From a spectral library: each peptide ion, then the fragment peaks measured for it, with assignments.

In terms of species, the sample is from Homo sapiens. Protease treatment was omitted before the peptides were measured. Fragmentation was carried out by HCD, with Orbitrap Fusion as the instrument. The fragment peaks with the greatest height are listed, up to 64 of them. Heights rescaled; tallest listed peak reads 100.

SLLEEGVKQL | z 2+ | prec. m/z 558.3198
{84.044, 13}[imm E-H2O] {84.081, 22}[imm K-NH3] {86.096, 100}[imm L/I]
{87.055, 7} {101.071, 11}[imm Q] {102.055, 10}[imm E]
{110.071, 6} {120.081, 15} {129.102, 60}
{132.102, 29}[y1] {136.076, 9} {141.102, 4}
{159.092, 24} {170.060, 6} {173.128, 93}[a2]
{173.484, 5} {185.165, 20} {186.124, 5}
{197.128, 7} {201.123, 49}[b2] {213.160, 14}
{215.139, 13} {239.150, 4} {240.135, 5}
{241.082, 6} {242.150, 13}[y2-H2O] {243.134, 28}[y2-NH3]
{260.161, 16}[y2] {314.208, 10}[b3] {316.114, 5}[EEG internal]
{388.256, 24}[y3] {443.251, 5}[b4] {443.720, 6}
{452.232, 17} {458.261, 10}[y8 2+] {459.293, 6}
{492.259, 7} {492.768, 27}[b9 2+] {498.304, 10}
{542.294, 4} {544.346, 13}[y5] {549.307, 11}
{549.807, 20}[precursor-NH3 2+] {588.336, 8} {611.388, 7}
{629.315, 5}[b6] {655.379, 5}[y6-H2O] {656.363, 6}[y6-NH3]
{673.388, 19}[y6] {687.346, 4} {710.372, 4}[b7-H2O]
{717.378, 10} {728.383, 19}[b7] {740.430, 9}
{784.419, 11}[y7-H2O] {785.410, 7}[y7-NH3] {802.431, 23}[y7]
{854.471, 7} {856.478, 12}[b8] {898.487, 8}[y8-NH3]
{903.457, 25} {915.515, 28}[y8] {983.512, 8}
{984.527, 28}[b9]
Reliability: 99%

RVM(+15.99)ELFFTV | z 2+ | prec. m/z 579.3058
{86.096, 21}[imm L/I] {118.086, 20}[y1] {120.081, 100}[imm F]
{143.118, 6} {157.133, 4} {159.092, 4}
{173.128, 9} {176.107, 5} {186.091, 4}
{201.123, 11}[y2-H2O] {211.155, 7} {219.134, 76}[y2]
{221.128, 8}[FT-CO internal] {228.182, 8}[a2] {229.118, 4}
{249.123, 13}[FT internal] {348.192, 9}[y3-H2O] {366.203, 13}[y3]
{403.213, 4}[b3] {440.261, 4} {451.230, 5}
{468.257, 9}[b4-CH4SO] {470.744, 11} {495.263, 4}[y4-H2O]
{498.761, 5} {504.260, 5}[a4] {507.270, 5}
{512.262, 12} {520.766, 5}[b8 2+] {521.267, 60}
{532.256, 20}[b4] {540.776, 10} {553.346, 6}
{561.797, 10} {570.802, 67} {581.342, 7}[b5-CH4SO]
{617.345, 4}[a5] {618.347, 4} {645.339, 21}[b5]
{646.342, 28} {659.363, 5} {684.392, 4}
{700.414, 16} {701.417, 25} {728.410, 10}[b6-CH4SO]
{729.413, 18} {764.413, 5}[a6] {765.415, 15}
{774.391, 4}[b6-H2O] {792.408, 34}[b6] {793.410, 77}
{831.460, 4} {847.483, 11} {848.485, 28}
{875.447, 5} {876.477, 14} {911.482, 4}[a7]
{912.484, 17} {933.512, 4} {939.476, 20}[b7]
{940.479, 96} {949.532, 4} {1023.516, 8}
{1041.526, 20}
Reliability: 99%

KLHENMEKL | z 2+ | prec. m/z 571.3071
{84.044, 5}[imm E-H2O] {84.081, 83}[imm K-NH3] {84.084, 5}
{86.096, 12}[imm L/I] {101.071, 4} {101.107, 5}[a1]
{102.055, 5}[imm E] {110.071, 29}[imm H] {129.102, 100}
{129.108, 5} {146.537, 4} {146.552, 5}
{146.560, 6} {146.568, 7} {146.575, 10}
{146.583, 12} {146.591, 15} {146.598, 32}
{146.606, 47} {146.616, 72} {146.624, 35}
{146.632, 21} {146.640, 12} {146.647, 13}
{146.655, 7} {146.663, 6} {146.670, 5}
{146.678, 4} {146.686, 5} {146.693, 4}
{146.701, 5} {146.709, 5} {146.716, 4}
{197.165, 7} {224.176, 5}[b2-H2O] {240.135, 10}
{242.187, 6}[b2] {243.170, 4}[y2-NH3] {251.150, 4}
{260.197, 11}[y2] {267.110, 8} {363.141, 5}
{441.712, 5}[b7 2+] {450.717, 11}[y7 2+] {505.758, 10}[b8 2+]
{512.191, 4}[HENM internal] {514.764, 10} {515.306, 5}
{559.325, 5} {562.302, 7}[precursor-H2O 2+] {562.797, 7}[precursor-NH3 2+]
{581.170, 6} {592.014, 4} {627.683, 4}
{641.236, 9} {753.374, 5}[b6] {769.329, 4}
{788.425, 7} {865.386, 6}[b7-NH3] {882.413, 28}[b7]
{900.426, 14}[y7] {901.511, 16} {1013.506, 4}[y8]
{1014.593, 10}
Reliability: 99%